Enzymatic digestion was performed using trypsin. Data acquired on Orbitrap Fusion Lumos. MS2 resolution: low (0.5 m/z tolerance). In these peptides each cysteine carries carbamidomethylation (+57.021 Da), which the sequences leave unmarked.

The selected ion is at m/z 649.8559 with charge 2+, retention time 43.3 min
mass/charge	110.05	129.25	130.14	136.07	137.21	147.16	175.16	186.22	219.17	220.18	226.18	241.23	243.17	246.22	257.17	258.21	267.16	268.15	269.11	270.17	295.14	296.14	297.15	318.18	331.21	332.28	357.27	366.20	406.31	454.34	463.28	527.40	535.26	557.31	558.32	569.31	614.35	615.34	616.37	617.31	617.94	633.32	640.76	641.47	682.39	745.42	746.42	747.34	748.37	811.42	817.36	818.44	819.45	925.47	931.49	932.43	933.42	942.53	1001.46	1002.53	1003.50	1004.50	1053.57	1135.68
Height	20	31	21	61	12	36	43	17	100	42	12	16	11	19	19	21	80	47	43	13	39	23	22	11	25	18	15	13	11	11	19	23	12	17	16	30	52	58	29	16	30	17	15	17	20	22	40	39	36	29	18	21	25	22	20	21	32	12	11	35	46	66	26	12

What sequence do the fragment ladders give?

Precursor m/z 649.8559 at 2+ works out to 1297.697 Da neutral mass.

y-ion series, C-terminus onward, starting at 19.018 (water plus a proton):
y1 147.16: +128.14 = K/Q
y2 246.22: +99.06 = V
y(n) 942.53: +696.31 = a gap (residues unknown)
Interval from the last y ion to the full peptide (MH+): 356.17 = a gap (residues unknown)

b series | from N-terminus | start H+ (1.007):
b2 258.21: +257.20 = a gap (could be A + W, or C(+57.02) + P, or E + K/Q, or R + T, in either order)
b3 357.27: +99.06 = V
b4 454.34: +97.07 = P
b5 569.31: +114.97 = D
b6 682.39: +113.08 = L/I
b7 811.42: +129.03 = E
b8 925.47: +114.05 = N
b9 1053.57: +128.10 = K/Q
Between the last b ion and the whole peptide (MH+ - H2O): 227.12 = a gap (could be A + R, or K/Q + V, or L/I + N, in either order)

What the steps support is (257.20 Da)VPDLEN(K/Q)V(K/Q); they leave the rest open. Mass does not tell L from I, so L stands for either.

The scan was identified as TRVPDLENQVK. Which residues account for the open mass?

Gap 257.20 -> TR (257.149)
Calculated mass 1297.699 Da; observed 1297.697 Da.

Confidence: confident
Fragment annotation:
- y1, 147.16
- y1-H2O, 129.25
- b5, 569.31
- b7, 811.42
- b9, 1053.57
- b9^2, 527.40
- b8, 925.47
- b2, 258.21
- b6, 682.39
- y2, 246.22
- b2-NH3, 241.23
- precursor-H2O^2, 640.76
- b3, 357.27
- y8, 942.53
- b10-NH3, 1135.68
- b4, 454.34